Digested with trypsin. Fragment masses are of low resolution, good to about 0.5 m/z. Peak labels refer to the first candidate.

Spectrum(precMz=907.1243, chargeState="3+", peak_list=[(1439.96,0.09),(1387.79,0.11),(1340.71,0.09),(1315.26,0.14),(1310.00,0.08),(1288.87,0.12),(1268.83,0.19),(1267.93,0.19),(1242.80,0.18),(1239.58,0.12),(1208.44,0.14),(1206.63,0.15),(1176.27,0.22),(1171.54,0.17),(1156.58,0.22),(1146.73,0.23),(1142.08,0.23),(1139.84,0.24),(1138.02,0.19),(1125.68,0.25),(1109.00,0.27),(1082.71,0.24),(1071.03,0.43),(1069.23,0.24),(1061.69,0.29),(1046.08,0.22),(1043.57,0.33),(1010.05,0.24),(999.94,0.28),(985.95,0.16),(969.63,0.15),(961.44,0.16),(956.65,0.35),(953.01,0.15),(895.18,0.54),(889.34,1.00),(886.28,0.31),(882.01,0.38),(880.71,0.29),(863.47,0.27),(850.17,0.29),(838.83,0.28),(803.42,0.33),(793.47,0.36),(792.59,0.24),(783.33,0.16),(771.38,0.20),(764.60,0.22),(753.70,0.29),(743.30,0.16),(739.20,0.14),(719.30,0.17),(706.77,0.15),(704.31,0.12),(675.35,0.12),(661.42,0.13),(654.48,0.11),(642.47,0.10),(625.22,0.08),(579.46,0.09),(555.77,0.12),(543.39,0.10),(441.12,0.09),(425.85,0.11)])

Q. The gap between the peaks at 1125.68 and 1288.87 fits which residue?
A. Taking the difference yields 163.19, in agreement with tyrosine (Y), residue mass 163.06.

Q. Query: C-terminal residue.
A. Arginine, i.e. R.

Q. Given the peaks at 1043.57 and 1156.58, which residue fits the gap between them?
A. The residue mass of leucine or isoleucine (L/I) is 113.08, which matches the gap of 113.01.

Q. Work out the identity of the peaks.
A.
- 956.65: y8
- 1043.57: y9
- 1125.68: b10
- 1156.58: y10
- 771.38: y6
- 783.33: b7
- 1239.58: y21++
- 1288.87: b11

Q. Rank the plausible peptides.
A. IQQQGLDLQTYFQISGQDETQLR[+10.0083]
ID confidence: high

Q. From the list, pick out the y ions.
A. y6, y8, y9, y10 and y21.

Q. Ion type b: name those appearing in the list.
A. b7, b10 and b11.

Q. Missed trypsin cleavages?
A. Zero.